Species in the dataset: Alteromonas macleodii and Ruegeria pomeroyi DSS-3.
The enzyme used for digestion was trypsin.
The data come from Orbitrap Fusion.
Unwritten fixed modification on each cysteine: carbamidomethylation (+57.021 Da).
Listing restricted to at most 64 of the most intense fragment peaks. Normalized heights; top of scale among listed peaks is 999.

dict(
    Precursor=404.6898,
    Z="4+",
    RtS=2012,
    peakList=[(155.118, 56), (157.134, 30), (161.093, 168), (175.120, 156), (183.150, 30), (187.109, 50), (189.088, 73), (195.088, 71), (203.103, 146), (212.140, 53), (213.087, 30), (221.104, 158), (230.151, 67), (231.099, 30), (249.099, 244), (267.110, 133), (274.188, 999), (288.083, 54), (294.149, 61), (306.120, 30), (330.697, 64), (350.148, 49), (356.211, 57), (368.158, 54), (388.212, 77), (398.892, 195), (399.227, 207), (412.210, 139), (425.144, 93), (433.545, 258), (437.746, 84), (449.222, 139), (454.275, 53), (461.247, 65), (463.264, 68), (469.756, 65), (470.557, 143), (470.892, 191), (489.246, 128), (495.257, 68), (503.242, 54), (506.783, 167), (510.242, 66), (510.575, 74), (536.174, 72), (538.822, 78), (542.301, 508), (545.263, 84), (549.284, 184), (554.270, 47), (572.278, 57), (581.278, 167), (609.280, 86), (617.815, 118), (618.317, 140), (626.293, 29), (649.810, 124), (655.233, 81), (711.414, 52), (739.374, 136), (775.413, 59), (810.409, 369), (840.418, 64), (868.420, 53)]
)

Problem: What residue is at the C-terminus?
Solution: Lysine (K)

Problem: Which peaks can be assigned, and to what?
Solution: a2 161.093, b2 189.088, y2-CH4SO 230.151, y2 294.149, y5(2+) 330.697, y6-CH4SO(2+) 356.211, y6(2+) 388.212, y11(3+) 433.545, y7(2+) 437.746, y8(2+) 495.257, y13(3+) 510.242, y13(3+) iso1 510.575, y10-CH4SO(2+) 549.284, y10-H2O(2+) 572.278, y10(2+) 581.278, y11-CH4SO(2+) 617.815, y11-CH4SO(2+) iso1 618.317, y11(2+) 649.810, y6-CH4SO 711.414, y6 775.413

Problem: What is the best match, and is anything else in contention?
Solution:
* STEHGDDVDRPIM(ox)K (confidence 99%)

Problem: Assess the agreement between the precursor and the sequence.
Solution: Compared with the calculated m/z (404.6900), the error amounts to -0.4 ppm.

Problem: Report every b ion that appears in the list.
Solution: b2.

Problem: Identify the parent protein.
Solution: Arginine--tRNA ligase (argS, Q5LQI6, Ruegeria pomeroyi), residues 310 to 323.

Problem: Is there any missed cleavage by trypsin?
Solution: It has none.